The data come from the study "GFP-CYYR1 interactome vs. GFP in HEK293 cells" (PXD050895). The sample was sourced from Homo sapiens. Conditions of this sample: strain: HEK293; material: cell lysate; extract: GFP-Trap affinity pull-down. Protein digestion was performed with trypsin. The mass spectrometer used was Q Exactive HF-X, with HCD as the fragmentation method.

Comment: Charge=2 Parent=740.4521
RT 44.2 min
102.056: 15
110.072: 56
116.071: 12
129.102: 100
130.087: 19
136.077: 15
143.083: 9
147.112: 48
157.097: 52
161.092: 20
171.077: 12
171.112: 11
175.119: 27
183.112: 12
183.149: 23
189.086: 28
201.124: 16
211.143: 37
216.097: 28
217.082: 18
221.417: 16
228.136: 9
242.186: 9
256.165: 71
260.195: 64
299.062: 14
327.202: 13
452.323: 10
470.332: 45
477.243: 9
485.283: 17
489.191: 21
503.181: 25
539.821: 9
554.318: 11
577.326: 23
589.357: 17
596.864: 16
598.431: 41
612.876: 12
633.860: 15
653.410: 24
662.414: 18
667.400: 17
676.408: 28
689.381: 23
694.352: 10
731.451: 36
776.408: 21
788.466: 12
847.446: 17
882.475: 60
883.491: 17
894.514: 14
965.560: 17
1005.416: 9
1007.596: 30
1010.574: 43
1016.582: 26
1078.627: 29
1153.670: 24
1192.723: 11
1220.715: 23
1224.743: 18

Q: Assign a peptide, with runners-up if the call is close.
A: GVVAGGGRIDKPILK
Conf.: 0.99

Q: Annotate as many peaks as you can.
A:
| m/z | ion |
|---|---|
| 129.10 | a2+ |
| 130.09 | y1-NH3+ |
| 147.11 | y1+ |
| 157.10 | b2+ |
| 171.11 | VA internal |
| 183.15 | PI-CO internal |
| 211.14 | PI internal |
| 228.14 | VAG internal |
| 242.19 | y2-H2O+ |
| 256.17 | b3+ |
| 260.20 | y2+ |
| 327.20 | b4+ |
| 452.32 | y4-H2O+ |
| 470.33 | y4+ |
| 554.32 | b12++ |
| 598.43 | y5+ |
| 612.88 | y12++ |
| 653.41 | y13-H2O++ |
| 662.41 | y13++ |
| 667.40 | b14++ |
| 731.45 | parent-H2O++ |
| 882.48 | b10+ |
| 1010.57 | b11+ |
| 1220.72 | b13+ |
| 1224.74 | y12+ |